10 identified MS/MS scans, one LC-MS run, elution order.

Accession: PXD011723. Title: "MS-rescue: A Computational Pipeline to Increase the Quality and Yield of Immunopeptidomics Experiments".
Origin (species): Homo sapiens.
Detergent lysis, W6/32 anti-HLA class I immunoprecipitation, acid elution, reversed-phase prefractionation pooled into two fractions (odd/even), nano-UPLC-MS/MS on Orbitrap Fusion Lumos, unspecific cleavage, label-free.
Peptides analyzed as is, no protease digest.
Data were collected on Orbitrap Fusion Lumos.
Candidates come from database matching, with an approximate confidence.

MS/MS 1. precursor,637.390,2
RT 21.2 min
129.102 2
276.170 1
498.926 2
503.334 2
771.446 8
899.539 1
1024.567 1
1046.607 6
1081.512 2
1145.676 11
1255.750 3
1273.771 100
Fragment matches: y7 at 771.446; y8 at 899.539; y9 at 1046.607; y10 at 1145.676; b4 at 503.334; y1-H2O at 129.102; precursor at 1273.771
Top hit: KVFKPKGADRK 0.90
Chemical formula: C58H100N18O14 | Calculated mass: 1272.7666 Da | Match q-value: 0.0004 | Residues the ladder does not order: P5-K11

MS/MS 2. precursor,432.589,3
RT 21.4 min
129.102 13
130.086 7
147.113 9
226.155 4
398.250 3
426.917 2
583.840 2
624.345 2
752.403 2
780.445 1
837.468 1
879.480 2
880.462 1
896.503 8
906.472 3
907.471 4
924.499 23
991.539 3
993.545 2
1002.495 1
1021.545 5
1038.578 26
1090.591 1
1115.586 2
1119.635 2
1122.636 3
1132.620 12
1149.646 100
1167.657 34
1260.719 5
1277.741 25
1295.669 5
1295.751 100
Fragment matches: y1 at 147.113; b3 at 398.250; b5 at 624.345; b6 at 780.445; b7 at 837.468; b8 at 924.499; b9 at 1021.545; b10 at 1149.646; y1-H2O at 129.102; y1-NH3 at 130.086; b8-NH3 at 907.471; b10-NH3 at 1132.620; a8 at 896.503; precursor-NH3 3+ at 426.917; precursor at 1295.751; internal-PK at 226.155
Top hit: RLQPERGSPKK 0.99
Chemical formula: C55H98N20O16 | Calculated mass: 1294.7470 Da | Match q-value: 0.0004 | Residues the ladder does not order: R1-Q3, P4-E5

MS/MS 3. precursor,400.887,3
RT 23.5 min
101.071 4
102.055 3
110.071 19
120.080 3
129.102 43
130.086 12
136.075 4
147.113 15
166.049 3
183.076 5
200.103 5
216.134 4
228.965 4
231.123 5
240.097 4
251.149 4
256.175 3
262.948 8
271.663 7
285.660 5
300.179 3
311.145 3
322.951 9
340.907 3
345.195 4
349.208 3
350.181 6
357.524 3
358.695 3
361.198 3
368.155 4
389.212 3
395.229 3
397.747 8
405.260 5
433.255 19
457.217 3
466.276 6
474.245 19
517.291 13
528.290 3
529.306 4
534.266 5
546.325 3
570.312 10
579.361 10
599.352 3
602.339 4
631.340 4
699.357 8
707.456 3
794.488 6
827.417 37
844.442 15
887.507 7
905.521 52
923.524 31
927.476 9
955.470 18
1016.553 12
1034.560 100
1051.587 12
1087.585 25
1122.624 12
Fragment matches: y1 at 147.113; y5 at 631.340; b3 at 433.255; b4 at 570.312; b4 2+ at 285.660; b5 at 699.357; b5 2+ at 350.181; b6 at 827.417; b7 at 955.470; y1-H2O at 129.102; y1-NH3 at 130.086; a3 at 405.260; a7 at 927.476; imm. Q at 101.071; imm. E at 102.055; imm. H at 110.071; imm. Y at 136.075
Top hit: RIYHEQQVK 0.99
Chemical formula: C53H85N17O15 | Calculated mass: 1199.6411 Da | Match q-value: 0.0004 | Residues the ladder does not order: R1-Y3

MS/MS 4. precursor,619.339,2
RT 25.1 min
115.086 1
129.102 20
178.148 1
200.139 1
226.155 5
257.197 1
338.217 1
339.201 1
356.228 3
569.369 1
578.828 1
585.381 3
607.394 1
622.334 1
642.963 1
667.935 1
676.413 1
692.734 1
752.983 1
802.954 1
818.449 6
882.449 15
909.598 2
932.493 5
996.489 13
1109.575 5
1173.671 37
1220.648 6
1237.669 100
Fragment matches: y5 at 622.334; y7 at 882.449; y8 at 996.489; y9 at 1109.575; b3 at 356.228; y7-CH4SO at 818.449; y8-CH4SO at 932.493; b3-H2O at 338.217; b3-NH3 at 339.201; precursor at 1237.669
Top hit: KLNPYAKTM[Oxidation]R 0.90
Chemical formula: C54H92N16O15S | Calculated mass: 1236.6649 Da | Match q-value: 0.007 | Residues the ladder does not order: P4-Y5, A6-R10

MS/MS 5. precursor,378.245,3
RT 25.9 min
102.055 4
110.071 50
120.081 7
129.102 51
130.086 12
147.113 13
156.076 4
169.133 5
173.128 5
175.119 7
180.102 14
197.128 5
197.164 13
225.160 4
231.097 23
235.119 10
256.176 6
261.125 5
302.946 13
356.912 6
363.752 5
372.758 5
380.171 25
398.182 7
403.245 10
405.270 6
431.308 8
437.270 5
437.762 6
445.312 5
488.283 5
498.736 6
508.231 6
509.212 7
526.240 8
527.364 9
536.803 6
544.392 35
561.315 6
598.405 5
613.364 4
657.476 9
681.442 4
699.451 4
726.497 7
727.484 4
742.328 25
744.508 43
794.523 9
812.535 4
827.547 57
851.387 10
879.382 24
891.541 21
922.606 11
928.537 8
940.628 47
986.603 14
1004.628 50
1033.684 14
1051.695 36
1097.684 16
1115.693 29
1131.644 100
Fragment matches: y1 at 147.113; y3 at 431.308; y4 at 544.392; y5 at 657.476; y6 at 744.508; y6 2+ at 372.758; y7 at 891.541; y8 at 1004.628; y1-H2O at 129.102; y1-NH3 at 130.086; y4-NH3 at 527.364; y6-H2O at 726.497; y6-NH3 at 727.484; y6-H2O 2+ at 363.752; y7-CH4SO at 827.547; y7-H2O 2+ at 437.270; y7-NH3 2+ at 437.762; y8-CH4SO at 940.628; b2-NH3 at 225.160; b7-CH4SO at 794.523; precursor-CH4SO 3+ at 356.912
Top hit: KLM[Oxidation]SILRKK 0.99
Chemical formula: C50H97N15O12S | Calculated mass: 1131.7162 Da | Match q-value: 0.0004 | Residues the ladder does not order: R7-K8

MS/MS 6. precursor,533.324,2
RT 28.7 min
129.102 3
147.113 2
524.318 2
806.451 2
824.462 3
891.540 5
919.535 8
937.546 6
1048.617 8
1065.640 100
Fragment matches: y1 at 147.113; y8 at 937.546; b7 at 806.451; b8 at 919.535; y1-H2O at 129.102; a8 at 891.540; precursor-H2O 2+ at 524.318; precursor at 1065.640
Top hit: KVFRTSSLK 0.90; or KIHAEVQLK 0.05
Chemical formula: C48H84N14O13 | Calculated mass: 1064.6342 Da | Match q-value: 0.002 | Residues the ladder does not order: V2-S7

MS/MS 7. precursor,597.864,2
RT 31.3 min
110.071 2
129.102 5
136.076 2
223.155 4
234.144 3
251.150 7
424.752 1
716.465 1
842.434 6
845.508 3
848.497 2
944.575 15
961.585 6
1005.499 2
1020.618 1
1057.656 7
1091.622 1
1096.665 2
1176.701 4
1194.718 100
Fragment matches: y2 at 234.144; y9 at 944.575; y10 at 1057.656; b2 at 251.150; b8 at 848.497; b8 2+ at 424.752; b9 at 961.585; y1-H2O at 129.102; a2 at 223.155; precursor at 1194.718; imm. H at 110.071
Top hit: HIIEGKGLISK 0.90
Chemical formula: C54H95N15O15 | Calculated mass: 1193.7132 Da | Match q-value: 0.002 | Residues the ladder does not order: I3-L8, S10-K11

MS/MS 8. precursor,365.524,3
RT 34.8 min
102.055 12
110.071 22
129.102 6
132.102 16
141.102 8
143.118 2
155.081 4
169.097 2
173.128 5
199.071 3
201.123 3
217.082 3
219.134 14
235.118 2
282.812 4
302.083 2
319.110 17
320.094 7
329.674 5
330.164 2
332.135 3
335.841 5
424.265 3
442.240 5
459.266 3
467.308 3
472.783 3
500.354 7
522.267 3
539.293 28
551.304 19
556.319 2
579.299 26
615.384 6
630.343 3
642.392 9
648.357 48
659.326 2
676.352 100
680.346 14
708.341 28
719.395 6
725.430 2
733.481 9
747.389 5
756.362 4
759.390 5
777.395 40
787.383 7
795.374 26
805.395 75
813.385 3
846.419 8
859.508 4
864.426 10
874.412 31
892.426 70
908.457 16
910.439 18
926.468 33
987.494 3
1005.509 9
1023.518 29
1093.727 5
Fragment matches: y1 at 132.102; y2 at 219.134; y6 at 756.362; y8 at 926.468; y9 at 1023.518; b2 at 169.097; b7 at 747.389; y2-H2O at 201.123; y3-H2O at 330.164; y8-H2O at 908.457; y9-H2O at 1005.509; a2 at 141.102; a7 at 719.395; imm. E at 102.055; imm. H at 110.071
Top hit: APGIRDHESL 0.99
Chemical formula: C46H75N15O16 | Calculated mass: 1093.5516 Da | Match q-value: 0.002 | Residues the ladder does not order: G3-I4, R5-H7

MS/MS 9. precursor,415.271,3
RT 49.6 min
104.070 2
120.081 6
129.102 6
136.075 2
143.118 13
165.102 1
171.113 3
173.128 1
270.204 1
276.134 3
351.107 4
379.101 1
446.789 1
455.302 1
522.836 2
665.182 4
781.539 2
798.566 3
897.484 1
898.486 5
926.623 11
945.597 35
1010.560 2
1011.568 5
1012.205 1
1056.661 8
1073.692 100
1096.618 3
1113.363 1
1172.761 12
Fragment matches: y6 at 798.566; y7 at 926.623; y8 at 1073.692; y9 at 1172.761; b2 at 171.113; y1-H2O at 129.102; y6-NH3 at 781.539; y7-NH3 2+ at 455.302; y8-NH3 at 1056.661; a2 at 143.118; internal-FQ at 276.134; imm. F at 120.081
Top hit: AVFQIILRRK 0.90
Chemical formula: C58H102N18O12 | Calculated mass: 1242.7925 Da | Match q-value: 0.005 | Residues the ladder does not order: I5-K10

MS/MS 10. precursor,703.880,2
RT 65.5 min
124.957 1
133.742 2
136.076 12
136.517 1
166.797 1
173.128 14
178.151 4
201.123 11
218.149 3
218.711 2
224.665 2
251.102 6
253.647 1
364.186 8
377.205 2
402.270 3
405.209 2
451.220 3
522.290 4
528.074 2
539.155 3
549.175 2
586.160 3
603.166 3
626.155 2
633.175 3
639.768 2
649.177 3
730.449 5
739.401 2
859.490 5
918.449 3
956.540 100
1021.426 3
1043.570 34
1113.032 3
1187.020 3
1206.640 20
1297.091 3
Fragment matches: y2 at 218.149; y4 at 402.270; y7 at 730.449; y8 at 859.490; y9 at 956.540; y10 at 1043.570; y10 2+ at 522.290; y11 at 1206.640; b2 at 201.123; b3 at 364.186; b4 at 451.220; a2 at 173.128; internal-YS at 251.102; imm. Y at 136.076
Top hit: SLYSPESIQAIAK 0.99
Chemical formula: C63H103N15O21 | Calculated mass: 1405.7453 Da | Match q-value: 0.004 | Residues the ladder does not order: S1-L2, S7-Q9, A10-I11, A12-K13